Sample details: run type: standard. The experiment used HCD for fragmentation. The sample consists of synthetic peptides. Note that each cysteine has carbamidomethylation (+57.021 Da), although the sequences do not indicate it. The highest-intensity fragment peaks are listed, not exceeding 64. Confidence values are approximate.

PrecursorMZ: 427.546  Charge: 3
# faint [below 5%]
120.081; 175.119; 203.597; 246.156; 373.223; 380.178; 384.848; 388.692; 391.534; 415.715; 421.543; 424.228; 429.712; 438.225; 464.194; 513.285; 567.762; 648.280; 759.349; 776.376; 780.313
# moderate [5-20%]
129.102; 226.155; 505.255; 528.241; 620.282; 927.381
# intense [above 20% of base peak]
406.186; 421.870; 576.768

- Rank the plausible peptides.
  KPKFCDVCAR
Confidence: firm, 99%
Other contenders: n/a

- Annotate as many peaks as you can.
  - immonium F, 120.08
- y1, 175.12
- y3^2, 203.60
- b2, 226.16
- y2, 246.16
- int. PKF, 373.22
- b6-NH3^2, 380.18
- y9^3, 384.85
- b6^2, 388.69
- y3, 406.19
- prec-H2O^3, 421.54
- prec-NH3^3, 421.87
- b7-NH3^2, 429.71
- b7^2, 438.23
- y7^2, 464.19
- y4, 505.26
- y8^2, 528.24
- y9-H2O^2, 567.76
- y9^2, 576.77
- y5, 620.28
- int. PKFCD, 648.28
- b6-NH3, 759.35
- b6, 776.38
- y6, 780.31
- y7, 927.38